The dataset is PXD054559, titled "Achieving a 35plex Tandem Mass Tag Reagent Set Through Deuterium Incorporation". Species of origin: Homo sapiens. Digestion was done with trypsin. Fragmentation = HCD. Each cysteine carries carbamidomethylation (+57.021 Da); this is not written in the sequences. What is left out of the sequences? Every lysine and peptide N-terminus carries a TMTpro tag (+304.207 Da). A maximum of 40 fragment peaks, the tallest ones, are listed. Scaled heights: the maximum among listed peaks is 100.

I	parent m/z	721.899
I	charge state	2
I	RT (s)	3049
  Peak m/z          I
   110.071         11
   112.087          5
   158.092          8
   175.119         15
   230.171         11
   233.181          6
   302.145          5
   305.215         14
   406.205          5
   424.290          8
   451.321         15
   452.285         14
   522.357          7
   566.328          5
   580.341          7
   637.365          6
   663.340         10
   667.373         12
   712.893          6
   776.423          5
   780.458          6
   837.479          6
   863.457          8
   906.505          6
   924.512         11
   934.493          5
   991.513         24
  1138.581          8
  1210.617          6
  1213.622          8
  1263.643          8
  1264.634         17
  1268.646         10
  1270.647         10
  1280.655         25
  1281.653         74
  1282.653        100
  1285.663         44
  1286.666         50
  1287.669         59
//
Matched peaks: 175.119 = y1 +R, 406.205 = y4 +SSG, 663.340 = y7 +GSL, 776.423 = y8 +L, 863.457 = y9 +S, 934.493 = y10 +A, 991.513 = y11 +G, 452.285 = b1 +F, 580.341 = b3 +GA, 667.373 = b4 +S, 780.458 = b5 +L, 837.479 = b6 +G, 924.512 = b7 +S, 158.092 = y1-NH3, 302.145 = y3-NH3, 906.505 = b7-H2O, 424.290 = a1, 712.893 = parent-H2O²⁺, 112.087 = imm. R-NH3, 305.215 = tag ion
Hits: {"FGASLGSLSSGR": 0.99}
Molecular formula: C56[13C]7H104N16[15N]2O20
Monoisotopic mass: 1441.7850 Da
Explained intensity: 27%
Cleavages seen: 9 of 11
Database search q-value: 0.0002
Protein: Peroxisomal acyl-coenzyme A oxidase 3 (ACOX3, O15254)
Position in protein: 297-308
Species: Homo sapiens
Measured neutral mass: 1441.783 Da
Residues whose order the peaks leave open: S9-G11